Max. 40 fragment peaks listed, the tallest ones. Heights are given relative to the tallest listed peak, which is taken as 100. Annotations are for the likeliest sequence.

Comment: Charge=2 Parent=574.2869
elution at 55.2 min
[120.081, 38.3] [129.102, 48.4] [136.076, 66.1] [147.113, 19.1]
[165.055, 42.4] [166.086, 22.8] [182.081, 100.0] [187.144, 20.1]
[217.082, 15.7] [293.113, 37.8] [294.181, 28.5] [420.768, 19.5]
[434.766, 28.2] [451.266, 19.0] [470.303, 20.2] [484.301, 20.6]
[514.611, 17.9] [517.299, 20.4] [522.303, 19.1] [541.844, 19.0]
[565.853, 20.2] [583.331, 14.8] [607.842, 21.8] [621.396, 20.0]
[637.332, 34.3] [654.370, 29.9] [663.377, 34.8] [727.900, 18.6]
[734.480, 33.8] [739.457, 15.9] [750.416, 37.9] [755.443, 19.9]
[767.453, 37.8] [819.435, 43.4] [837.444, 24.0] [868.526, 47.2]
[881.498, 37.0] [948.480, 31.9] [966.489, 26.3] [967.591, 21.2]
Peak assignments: 182.08 [y1], 451.27 [b4], 522.30 [b5], 637.33 [b6], 750.42 [b7], 837.44 [b8], 966.49 [b9], 293.11 [y2-H2O], 819.44 [b8-H2O], 948.48 [b9-H2O], 187.14 [a2], 136.08 [imm(Y)]
Rank 1: TLVHADLSEY [0.99]
Modifications: none
Molecular formula: C51H78N12O18
Monoisotopic mass: 1146.5557 Da
Mass error: +3.1 ppm
Share of listed intensity explained: 39%
Source protein: Serine/threonine-protein kinase RIO3 (RIOK3, O14730)
Protein positions: 401-410
Neutral mass: 1146.559 Da
Stretches of unproven order: T1-H4

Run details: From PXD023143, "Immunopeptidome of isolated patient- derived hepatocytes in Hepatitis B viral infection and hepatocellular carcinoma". The biological material was derived from Homo sapiens. Sample conditions: extract: HLA-I bound peptides (immunoprecipitation). No protease digestion was performed before the peptides were measured. The fragmentation method was HCD, and the measurements were made on Orbitrap Fusion Lumos.